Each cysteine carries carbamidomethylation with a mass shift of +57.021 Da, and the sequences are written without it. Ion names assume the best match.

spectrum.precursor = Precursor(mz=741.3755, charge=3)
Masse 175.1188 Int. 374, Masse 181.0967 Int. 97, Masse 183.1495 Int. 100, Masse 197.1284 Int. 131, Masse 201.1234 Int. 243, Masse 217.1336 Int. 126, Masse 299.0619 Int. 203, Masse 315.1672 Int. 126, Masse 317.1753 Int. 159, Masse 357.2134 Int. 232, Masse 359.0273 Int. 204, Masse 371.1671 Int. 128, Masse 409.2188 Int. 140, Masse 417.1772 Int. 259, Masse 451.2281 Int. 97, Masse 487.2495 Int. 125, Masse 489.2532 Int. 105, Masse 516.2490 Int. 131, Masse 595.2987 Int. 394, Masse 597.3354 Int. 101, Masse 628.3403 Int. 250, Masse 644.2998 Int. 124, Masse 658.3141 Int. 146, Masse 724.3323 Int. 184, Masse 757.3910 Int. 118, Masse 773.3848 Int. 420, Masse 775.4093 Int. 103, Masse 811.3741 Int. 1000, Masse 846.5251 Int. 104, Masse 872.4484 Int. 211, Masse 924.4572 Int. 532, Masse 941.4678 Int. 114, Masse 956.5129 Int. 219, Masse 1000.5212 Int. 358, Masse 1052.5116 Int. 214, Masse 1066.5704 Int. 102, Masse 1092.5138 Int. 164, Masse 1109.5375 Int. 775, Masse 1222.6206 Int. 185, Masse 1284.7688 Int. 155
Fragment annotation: y1 (175.1188), y3 (409.2188), y4 (595.2987), y6 (811.3741), y7 (924.4572), y8 (1052.5116), y9 (1109.5375), y10 (1222.6206), b3 (357.2134), b7 (773.3848), b8 (872.4484), y9-NH3 (1092.5138), internal LS (201.1234), internal PFGD (417.1772), internal LSEW (516.2490), internal PFGDVQ (644.2998)
Candidate: KDIPFGDVQLGQLSEWFSR (99%)
Chemical formula: C102H152N26O30
Matched intensity: 60%
Bonds covered: 11 of 18
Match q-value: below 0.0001
Protein match: ATP synthase f chain, mitochondrial-related (G4LVE7)
Residues: 28-46
Species: Schistosoma mansoni
Precursor neutral mass: 2221.105 Da
Order not fixed by the main ion series: K1-I3, P4-D7, S14-E15, F17-S18

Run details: Biological source: Schistosoma mansoni. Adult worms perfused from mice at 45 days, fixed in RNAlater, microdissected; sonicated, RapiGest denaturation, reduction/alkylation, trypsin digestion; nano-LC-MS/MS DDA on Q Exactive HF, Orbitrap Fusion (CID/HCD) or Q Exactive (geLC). Sample details: material: male head; time: adult, 45 days after mouse infection; sex: male. Proteins were subjected to digestion with trypsin.